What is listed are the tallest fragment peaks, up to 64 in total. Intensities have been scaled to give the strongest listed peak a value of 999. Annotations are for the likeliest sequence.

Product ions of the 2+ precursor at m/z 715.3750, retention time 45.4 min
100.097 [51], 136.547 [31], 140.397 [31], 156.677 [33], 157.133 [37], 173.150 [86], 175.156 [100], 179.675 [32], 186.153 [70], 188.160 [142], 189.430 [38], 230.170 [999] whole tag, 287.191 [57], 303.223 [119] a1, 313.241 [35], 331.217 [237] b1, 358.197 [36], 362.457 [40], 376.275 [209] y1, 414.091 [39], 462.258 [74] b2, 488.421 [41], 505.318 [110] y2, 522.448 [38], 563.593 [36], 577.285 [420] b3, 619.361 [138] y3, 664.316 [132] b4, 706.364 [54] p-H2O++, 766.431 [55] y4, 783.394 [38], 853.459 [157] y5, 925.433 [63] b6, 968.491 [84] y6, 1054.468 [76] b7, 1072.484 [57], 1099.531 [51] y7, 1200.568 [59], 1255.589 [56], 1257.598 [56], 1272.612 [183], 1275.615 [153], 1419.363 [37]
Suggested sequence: [+229.1629]-TMDSFNEK[+229.1629] [secure]
Calculated mass: 1428.7325 Da
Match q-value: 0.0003
Source protein: Reticulon (RTN4, G1T2I5)

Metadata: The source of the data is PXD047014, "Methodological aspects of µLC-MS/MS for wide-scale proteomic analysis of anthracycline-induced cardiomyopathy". This sample is of Oryctolagus cuniculus origin. LV myocardium lysed in SDC/urea, TCEP/MMTS, acetone precipitation, Lys-C/trypsin digestion, TMT 10-plex labelling and pooling, high-pH reversed-phase fractionation, microflow (HALO C18, 1 mm) or nanoflow LC on Q Exactive Plus, positive mode MS2. Conditions of this sample: strain: New Zealand White; material: left ventricular myocardium; tmt channels: daunorubicin-treated and saline control, 3 animals each. The protein sample was treated with trypsin for digestion. Acquired with HCD fragmentation.